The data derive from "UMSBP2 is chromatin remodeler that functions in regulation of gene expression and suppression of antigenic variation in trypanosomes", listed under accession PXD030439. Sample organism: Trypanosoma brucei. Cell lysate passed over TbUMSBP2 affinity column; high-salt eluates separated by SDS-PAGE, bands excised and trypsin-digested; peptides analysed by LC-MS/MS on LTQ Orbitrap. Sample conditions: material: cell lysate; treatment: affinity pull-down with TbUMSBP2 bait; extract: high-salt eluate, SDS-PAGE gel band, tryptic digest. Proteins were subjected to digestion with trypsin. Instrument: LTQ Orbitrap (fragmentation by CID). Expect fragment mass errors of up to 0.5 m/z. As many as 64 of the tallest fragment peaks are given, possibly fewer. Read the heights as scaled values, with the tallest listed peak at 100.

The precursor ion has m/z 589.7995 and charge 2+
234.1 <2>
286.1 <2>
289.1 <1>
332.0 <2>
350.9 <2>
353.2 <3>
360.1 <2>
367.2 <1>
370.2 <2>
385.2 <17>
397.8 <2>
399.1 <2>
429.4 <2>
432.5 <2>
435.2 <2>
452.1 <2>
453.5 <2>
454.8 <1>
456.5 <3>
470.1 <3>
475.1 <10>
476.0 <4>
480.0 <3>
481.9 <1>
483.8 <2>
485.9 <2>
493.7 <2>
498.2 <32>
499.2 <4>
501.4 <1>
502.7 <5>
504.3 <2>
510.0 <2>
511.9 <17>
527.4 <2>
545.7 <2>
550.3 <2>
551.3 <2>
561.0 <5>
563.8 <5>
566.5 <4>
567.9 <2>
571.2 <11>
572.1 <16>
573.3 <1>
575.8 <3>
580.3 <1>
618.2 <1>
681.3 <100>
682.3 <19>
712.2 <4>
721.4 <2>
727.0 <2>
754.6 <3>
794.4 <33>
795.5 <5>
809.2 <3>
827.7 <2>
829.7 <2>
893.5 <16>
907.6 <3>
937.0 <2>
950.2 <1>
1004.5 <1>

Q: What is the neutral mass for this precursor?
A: Neutral mass: 1177.584 Da; formula: (m/z − 1.00728) × 2.

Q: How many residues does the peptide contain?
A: Residue count: 10.

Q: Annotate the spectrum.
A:
681.3  y5
794.4  y6
893.5  y7
511.9  y8++
286.1  b3
385.2  b4
498.2  b5
499.2  b5 M+1
682.3  y5 M+1
795.5  y6 M+1

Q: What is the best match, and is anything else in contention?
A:
- GVEVLPM(+15.99)FDR (very high)

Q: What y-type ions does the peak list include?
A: y5, y6, y7 and y8.

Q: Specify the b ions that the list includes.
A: b3, b4 and b5.